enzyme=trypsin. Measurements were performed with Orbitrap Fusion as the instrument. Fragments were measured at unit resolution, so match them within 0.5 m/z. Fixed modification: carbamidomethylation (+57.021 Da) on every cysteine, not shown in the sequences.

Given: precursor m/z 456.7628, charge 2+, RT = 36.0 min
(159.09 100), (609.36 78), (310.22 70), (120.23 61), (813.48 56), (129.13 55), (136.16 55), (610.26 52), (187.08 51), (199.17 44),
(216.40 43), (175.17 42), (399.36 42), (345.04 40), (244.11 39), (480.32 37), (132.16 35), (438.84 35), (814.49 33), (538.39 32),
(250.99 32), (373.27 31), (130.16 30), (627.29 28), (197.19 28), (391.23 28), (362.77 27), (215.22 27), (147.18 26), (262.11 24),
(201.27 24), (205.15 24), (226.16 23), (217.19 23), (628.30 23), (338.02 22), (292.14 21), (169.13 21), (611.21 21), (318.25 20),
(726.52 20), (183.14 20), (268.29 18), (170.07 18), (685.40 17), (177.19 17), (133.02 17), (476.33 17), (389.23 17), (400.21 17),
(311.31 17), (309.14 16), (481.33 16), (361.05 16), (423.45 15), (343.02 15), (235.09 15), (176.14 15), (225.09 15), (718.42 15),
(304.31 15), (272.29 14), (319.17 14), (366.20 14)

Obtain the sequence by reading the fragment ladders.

For precursor m/z 456.7628 and charge 2+: neutral mass 911.511 Da.

For the y series, read from the C-terminus and start from water plus a proton (19.018):
y1 147.18: +128.16 = K/Q
y2 310.22: +163.04 = Y
y4 480.32: +170.10 = a gap consistent with A + V, or G + L/I
y5 627.29: +146.97 = F
y6 726.52: +99.23 = V
y7 813.48: +86.96 = S
Step from the final y ion to the whole peptide (MH+): 99.04 = V

Sequence with mass gaps: VSVF<170.10>Y(K/Q).

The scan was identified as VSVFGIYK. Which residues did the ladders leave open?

170.10: GI, 170.106 by calculation
The whole peptide comes to 911.512 Da, against 911.511 measured.

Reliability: 0.99
Assigned peaks:
147.18,y1 +K
310.22,y2 +Y
480.32,y4 +GI
627.29,y5 +F
726.52,y6 +V
813.48,y7 +S
187.08,b2 +VS
129.13,y1-18
169.13,b2-18
159.09,a2
120.23,immonium F
136.16,immonium Y
481.33,y4 iso1
814.49,y7 iso1